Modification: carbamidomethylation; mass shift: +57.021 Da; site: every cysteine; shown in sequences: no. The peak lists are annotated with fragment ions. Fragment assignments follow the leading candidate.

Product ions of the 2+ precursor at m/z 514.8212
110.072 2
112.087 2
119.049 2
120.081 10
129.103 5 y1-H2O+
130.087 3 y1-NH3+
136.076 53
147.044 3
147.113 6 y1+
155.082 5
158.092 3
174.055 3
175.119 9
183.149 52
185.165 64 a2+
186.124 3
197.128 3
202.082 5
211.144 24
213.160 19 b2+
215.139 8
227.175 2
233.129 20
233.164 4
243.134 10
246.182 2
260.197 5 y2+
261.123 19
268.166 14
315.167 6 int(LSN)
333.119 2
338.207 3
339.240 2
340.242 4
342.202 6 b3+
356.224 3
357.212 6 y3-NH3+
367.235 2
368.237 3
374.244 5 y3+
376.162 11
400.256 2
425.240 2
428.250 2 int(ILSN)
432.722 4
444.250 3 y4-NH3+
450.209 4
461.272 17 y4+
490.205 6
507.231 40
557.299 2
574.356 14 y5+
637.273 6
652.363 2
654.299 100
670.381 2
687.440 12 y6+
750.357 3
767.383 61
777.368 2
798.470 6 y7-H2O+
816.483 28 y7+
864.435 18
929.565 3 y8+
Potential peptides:
1) VIEILSNLK | confident
Precursor mass error: +0.1 ppm
Cleavages seen: 8 of 8
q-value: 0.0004
Precursor neutral mass: 1027.628 Da
Order not shown by the fragments: none

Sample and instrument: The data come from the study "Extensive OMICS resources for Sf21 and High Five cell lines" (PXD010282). Organisms in this study: Spodoptera frugiperda and Trichoplusia ni. Sample details: strain: Sf21; material: cells; extract: tryptic peptides, high pH reversed-phase prefractionated; method: MaxQuant Andromeda peak list, HCD FTMS. Proteins were subjected to digestion with trypsin. These are deconvoluted peaks, so an ion of higher charge, the precursor included, can appear at its 1+ m/z.